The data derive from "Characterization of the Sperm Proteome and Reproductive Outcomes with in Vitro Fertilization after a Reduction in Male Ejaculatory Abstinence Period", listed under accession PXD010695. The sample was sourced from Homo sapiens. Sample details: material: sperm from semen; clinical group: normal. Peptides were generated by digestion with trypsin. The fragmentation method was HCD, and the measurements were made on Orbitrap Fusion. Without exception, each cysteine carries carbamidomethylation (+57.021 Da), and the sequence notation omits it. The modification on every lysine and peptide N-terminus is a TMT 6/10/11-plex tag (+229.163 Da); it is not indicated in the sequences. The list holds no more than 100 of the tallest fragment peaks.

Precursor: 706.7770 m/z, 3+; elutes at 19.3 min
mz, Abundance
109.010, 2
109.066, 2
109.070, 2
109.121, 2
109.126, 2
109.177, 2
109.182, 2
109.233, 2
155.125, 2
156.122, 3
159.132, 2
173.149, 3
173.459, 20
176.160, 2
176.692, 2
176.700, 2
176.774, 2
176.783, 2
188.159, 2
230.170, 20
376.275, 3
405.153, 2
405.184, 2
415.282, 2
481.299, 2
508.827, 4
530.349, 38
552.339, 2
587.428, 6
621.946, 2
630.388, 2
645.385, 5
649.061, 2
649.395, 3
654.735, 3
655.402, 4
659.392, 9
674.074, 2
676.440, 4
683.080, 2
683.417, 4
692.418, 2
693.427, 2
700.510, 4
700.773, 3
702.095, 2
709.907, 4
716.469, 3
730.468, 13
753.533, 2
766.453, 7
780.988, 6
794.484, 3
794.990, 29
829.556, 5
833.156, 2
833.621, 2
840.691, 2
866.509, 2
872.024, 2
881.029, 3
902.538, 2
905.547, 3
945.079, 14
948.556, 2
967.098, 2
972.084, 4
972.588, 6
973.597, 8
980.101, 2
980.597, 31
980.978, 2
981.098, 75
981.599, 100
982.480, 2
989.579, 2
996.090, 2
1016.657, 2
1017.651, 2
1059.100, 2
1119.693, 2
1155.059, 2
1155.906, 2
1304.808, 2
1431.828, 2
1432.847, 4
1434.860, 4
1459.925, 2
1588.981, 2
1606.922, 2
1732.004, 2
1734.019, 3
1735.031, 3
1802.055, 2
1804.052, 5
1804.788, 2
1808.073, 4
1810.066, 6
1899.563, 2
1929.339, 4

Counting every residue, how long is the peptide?
Number of residues: 10.

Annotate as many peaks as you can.
376.275 = y1 +K, 530.349 = y3 +PG, 659.392 = y4 +E, 1016.657 = y5 +K, 508.827 = y5 2+, 645.385 = y7 2+ +CL, 709.907 = y8 2+ +E, 766.453 = y9 2+ +L, 587.428 = b1 +K, 700.510 = b2 +L, 829.556 = b3 +E, 415.282 = b3 2+, 989.579 = b4 +C, 1459.925 = b6 +LK, 730.468 = b6 2+, 1588.981 = b7 +E, 794.990 = b7 2+, 872.024 = b9 2+ +PG, 700.773 = prec-H2O 3+, 230.170 = intact tag

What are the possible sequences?
KLECLKEPGK (confidence 0.99)